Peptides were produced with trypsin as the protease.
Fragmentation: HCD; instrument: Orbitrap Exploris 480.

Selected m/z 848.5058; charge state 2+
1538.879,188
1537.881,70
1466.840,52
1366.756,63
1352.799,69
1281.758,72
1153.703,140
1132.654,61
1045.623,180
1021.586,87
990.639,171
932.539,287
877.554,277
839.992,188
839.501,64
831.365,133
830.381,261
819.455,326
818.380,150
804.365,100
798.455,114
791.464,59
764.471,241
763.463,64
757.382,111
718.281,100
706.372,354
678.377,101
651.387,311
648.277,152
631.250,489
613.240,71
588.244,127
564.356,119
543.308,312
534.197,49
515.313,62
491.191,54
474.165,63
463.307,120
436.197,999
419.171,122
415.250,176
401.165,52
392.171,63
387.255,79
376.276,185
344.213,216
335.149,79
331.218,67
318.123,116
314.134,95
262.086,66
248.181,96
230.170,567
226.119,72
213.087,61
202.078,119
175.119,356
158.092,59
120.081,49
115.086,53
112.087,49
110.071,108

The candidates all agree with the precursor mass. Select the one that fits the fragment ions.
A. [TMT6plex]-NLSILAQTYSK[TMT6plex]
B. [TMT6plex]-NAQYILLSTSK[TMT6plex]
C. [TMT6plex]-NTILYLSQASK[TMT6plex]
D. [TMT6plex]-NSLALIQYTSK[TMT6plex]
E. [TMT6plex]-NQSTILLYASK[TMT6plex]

B - [TMT6plex]-NAQYILLSTSK[TMT6plex].

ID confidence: confident
Marked peaks: 230.170: intact tag, 344.213: b1, 376.276: y1, 387.255: a2, 415.250: b2, 463.307: y2, 515.313: a3, 543.308: b3, 564.356: y3, 651.387: y4, 678.377: a4, 706.372: b4, 764.471: y5, 791.464: a5, 819.455: b5, 839.501: precursor-H2O(2+), 839.992: precursor-NH3(2+), 877.554: y6, 932.539: b6, 990.639: y7, 1045.623: b7, 1132.654: b8, 1153.703: y8, 1281.758: y9, 1352.799: y10